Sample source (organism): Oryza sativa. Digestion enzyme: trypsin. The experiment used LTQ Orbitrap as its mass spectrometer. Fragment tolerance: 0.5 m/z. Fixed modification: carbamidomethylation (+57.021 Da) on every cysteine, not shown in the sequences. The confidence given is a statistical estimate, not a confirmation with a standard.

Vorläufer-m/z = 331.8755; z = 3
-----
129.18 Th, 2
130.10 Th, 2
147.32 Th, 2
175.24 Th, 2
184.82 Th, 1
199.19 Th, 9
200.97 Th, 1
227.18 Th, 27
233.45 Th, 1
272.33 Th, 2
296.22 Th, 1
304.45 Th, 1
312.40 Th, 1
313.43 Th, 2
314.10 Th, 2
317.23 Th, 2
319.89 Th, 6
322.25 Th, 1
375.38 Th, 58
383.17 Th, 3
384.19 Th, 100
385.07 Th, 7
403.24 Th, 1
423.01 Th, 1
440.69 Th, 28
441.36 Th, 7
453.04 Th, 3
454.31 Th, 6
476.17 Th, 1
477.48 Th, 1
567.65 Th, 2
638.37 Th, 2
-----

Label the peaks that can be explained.
383.17 [y3]; 454.31 [y4]; 319.89 [y6²⁺]; 384.19 [y7²⁺]; 440.69 [y8²⁺]; 227.18 [b2]; 375.38 [y7-H2O²⁺]; 199.19 [a2]

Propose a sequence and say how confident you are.
ILEALAAHR 0.99

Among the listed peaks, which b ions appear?
b2.

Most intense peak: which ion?
m/z 384.19, ion y7²⁺, the last 7 residues (EALAAHR), charge 2+.

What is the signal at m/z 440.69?
Identity of m/z 440.69: y8²⁺ - the last 8 residues (LEALAAHR), charge 2+.

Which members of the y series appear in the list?
y3, y4, y6, y7 and y8.